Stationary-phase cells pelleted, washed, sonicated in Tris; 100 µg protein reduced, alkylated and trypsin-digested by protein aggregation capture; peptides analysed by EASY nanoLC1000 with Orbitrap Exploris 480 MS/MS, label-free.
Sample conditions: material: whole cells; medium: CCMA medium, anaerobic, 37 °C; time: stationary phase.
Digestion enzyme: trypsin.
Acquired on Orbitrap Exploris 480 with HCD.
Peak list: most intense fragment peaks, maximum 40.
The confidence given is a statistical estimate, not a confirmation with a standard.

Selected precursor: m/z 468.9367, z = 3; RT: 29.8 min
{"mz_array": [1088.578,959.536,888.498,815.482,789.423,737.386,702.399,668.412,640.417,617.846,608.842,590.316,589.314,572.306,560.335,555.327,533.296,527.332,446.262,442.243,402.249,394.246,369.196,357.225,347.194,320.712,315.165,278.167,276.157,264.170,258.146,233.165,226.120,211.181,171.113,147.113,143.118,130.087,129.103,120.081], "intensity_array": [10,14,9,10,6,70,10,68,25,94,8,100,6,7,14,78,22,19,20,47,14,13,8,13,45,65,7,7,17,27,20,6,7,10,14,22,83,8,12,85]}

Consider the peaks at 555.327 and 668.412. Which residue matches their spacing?
Observed 113.085, residue mass 113.084, matched to leucine or isoleucine (L/I).

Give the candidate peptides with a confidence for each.
GIDRILFGSVAEK
Probability correct: 99%

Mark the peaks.
120.081,immonium F
129.103,y1-H2O
130.087,y1-NH3
143.118,a2
147.113,y1
171.113,b2
258.146,a3
276.157,y2
278.167,b5(2+)
315.165,GSVA internal
347.194,y3
369.196,y7(2+)
442.243,b4
446.262,y4
527.332,a5
533.296,y5
555.327,b5
560.335,y10(2+)
572.306,y6-H2O
590.316,y6
608.842,y11-H2O(2+)
617.846,y11(2+)
640.417,a6
668.412,b6
737.386,y7
815.482,b7
959.536,b9

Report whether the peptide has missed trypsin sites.
The sequence shows 1: after R4.

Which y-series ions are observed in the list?
y1, y2, y3, y4, y5, y6, y7, y10 and y11.